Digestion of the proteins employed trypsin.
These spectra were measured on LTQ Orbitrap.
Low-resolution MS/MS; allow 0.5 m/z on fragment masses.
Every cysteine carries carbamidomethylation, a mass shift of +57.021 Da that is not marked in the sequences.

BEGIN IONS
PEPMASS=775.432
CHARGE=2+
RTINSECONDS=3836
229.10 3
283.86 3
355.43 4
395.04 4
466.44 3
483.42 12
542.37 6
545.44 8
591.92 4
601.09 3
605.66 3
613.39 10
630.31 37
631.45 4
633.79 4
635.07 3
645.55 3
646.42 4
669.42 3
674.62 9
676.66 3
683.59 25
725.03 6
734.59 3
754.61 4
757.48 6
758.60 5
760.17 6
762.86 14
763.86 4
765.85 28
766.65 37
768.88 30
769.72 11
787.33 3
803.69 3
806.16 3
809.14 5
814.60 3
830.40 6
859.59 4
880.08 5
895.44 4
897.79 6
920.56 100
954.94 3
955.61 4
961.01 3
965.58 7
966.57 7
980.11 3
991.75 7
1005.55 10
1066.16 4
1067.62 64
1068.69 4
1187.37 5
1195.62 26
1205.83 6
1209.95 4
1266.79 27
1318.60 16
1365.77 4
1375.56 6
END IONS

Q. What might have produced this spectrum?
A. IAVAQFPFMTVLGR, almost certain

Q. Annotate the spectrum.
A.
y5+	545.44
y8+ +PFM	920.56
y9+ +F	1067.62
y10+ +Q	1195.62
y11+ +A	1266.79
y12+ +V	1365.77
y12++	683.59
b4+	355.43
b5+ +Q	483.42
b6+ +F	630.31
b9+ +PFM	1005.55
b11+ +TV	1205.83
b12+ +L	1318.60
y12-H2O++	674.62
b5-NH3+	466.44
b6-NH3+	613.39
prec-H2O++	766.65
b6+ M+1	631.45
y9+ M+1	1068.69

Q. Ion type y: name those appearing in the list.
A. y5, y8, y9, y10, y11 and y12.